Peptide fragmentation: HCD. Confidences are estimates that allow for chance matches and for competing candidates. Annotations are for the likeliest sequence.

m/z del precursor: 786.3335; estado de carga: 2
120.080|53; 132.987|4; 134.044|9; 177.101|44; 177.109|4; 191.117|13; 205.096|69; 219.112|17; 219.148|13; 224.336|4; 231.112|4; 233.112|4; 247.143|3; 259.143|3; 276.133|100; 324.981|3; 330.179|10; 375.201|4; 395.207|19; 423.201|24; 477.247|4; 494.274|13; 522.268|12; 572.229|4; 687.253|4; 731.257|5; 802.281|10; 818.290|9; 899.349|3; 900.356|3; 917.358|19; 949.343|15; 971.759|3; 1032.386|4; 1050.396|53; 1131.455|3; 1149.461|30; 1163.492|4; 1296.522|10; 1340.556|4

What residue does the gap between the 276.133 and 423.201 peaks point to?
Gap 147.068: phenylalanine (F), residue mass 147.068.

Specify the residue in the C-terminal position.
Aspartate, i.e. D.

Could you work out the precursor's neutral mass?
With 1.00728 as the proton mass, (m/z − 1.00728) × 2 = 1570.652 Da.

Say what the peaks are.
* 120.080 = imm F
* 134.044 = y1
* 177.101 = a2
* 191.117 = FA-CO internal
* 205.096 = b2
* 219.112 = FA internal
* 219.148 = FV-CO internal
* 233.112 = y2
* 247.143 = FV internal
* 276.133 = b3
* 395.207 = a4
* 423.201 = b4
* 494.274 = a5
* 522.268 = b5
* 572.229 = y5
* 687.253 = y6
* 802.281 = y7
* 949.343 = y8
* 1032.386 = y9-H2O
* 1050.396 = y9
* 1131.455 = y10-H2O
* 1149.461 = y10
* 1296.522 = y11

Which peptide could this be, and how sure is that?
{"GFAFVTFDDHDSVD": 0.99}